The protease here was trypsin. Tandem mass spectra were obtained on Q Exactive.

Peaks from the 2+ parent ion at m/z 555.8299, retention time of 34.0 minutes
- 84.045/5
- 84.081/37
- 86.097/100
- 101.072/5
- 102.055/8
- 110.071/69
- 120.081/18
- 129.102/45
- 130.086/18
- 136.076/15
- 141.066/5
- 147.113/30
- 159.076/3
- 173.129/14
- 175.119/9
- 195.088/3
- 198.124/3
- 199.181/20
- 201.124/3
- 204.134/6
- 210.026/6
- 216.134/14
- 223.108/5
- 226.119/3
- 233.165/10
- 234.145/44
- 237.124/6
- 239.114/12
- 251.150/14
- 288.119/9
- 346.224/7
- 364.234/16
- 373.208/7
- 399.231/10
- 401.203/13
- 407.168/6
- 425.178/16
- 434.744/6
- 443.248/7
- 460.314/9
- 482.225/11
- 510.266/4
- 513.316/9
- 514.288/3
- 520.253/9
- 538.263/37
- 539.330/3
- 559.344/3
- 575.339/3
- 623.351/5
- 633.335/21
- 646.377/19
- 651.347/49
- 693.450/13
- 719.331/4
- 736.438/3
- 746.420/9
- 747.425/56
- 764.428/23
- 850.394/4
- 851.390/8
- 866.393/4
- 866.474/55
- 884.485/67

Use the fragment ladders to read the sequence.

Neutral precursor mass: 1109.645 Da, from m/z 555.8299 at charge 2+.

Beginning at water plus a proton (19.018), read the y ions from the C-terminus:
y1 147.113: +128.095 = K
y2 234.145: +87.032 = S
y4 460.314: +226.169 = a mass that would fit L/I + L/I
y5 575.339: +115.025 = D
y6 646.377: +71.038 = A
y7 747.425: +101.048 = T
y8 884.485: +137.060 = H
Gap from the last y ion to MH+: 226.17 = a mass that would fit L/I + L/I

The b series goes from the N-terminus, and its starting value is a proton (1.007):
b? 364.234: +363.227 = a gap of unknown composition
b? 651.347: +287.113 = a gap that could be T + W
b? 764.428: +113.081 = L/I
Gap from the last b ion to MH+ - H2O: 328.21 = a gap of unknown composition

Joining the ladders at b 764.428 and y 234.145: 113.09 = L/I

So far the sequence reads <226.17>HTADLLSK, with masses in place of the unread parts. L = Leu or Ile.

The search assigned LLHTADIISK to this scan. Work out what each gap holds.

LL accounts for the 226.17 gap (calc. 226.168).
Peptide mass: 1109.644 Da (calculated).

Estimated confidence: 0.99
Ions assigned: 84.081 = immonium K-17; 86.097 = immonium L/I; 110.071 = immonium H; 129.102 = y1-18; 130.086 = y1-17; 147.113 = y1; 173.129 = internal-IS-28; 199.181 = a2; 201.124 = internal-IS; 216.134 = y2-18; 234.145 = y2; 239.114 = internal-HT; 251.150 = internal-LH; 288.119 = internal-TAD; 346.224 = b3-18; 364.234 = b3; 401.203 = internal-TADI; 425.178 = internal-HTAD; 460.314 = y4; 575.339 = y5; 623.351 = a6; 633.335 = b6-18; 646.377 = y6; 651.347 = b6; 736.438 = a7; 746.420 = b7-18; 747.425 = y7; 764.428 = b7; 866.474 = y8-18; 884.485 = y8